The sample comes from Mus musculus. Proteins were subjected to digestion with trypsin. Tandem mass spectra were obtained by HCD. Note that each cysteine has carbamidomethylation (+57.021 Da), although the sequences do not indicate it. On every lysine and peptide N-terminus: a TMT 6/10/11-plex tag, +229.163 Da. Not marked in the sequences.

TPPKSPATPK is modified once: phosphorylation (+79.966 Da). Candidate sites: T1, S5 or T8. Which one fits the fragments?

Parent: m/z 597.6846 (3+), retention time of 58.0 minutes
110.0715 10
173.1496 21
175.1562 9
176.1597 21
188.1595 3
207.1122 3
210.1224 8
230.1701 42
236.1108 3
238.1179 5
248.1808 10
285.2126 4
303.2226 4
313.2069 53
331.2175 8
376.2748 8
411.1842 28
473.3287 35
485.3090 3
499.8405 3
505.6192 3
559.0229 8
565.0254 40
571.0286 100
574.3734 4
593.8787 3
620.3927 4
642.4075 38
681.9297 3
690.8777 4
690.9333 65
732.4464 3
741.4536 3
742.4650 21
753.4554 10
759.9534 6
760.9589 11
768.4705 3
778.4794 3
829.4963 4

Take b1+ at 411.1842, y8++ at 642.4075 and y9++ at 690.9333: this evidence fits T1 and not S5. Agreement with b1+ at 411.1842, y8++ at 642.4075 and y9++ at 690.9333 is found for T1 but not for T8. The modification sits at T1, so the peptide is T[+79.9663]PPKSPATPK.

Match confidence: 0.99
Interpreted peaks: 376.27 [y1+] | 473.33 [y2+] | 574.37 [y3+] | 742.47 [y5+] | 829.50 [y6+] | 593.88 [y7++] | 642.41 [y8++] | 690.93 [y9++] | 411.18 [b1+] | 681.93 [y9-H2O++] | 565.03 [prec-H3PO4+++] | 230.17 [whole tag]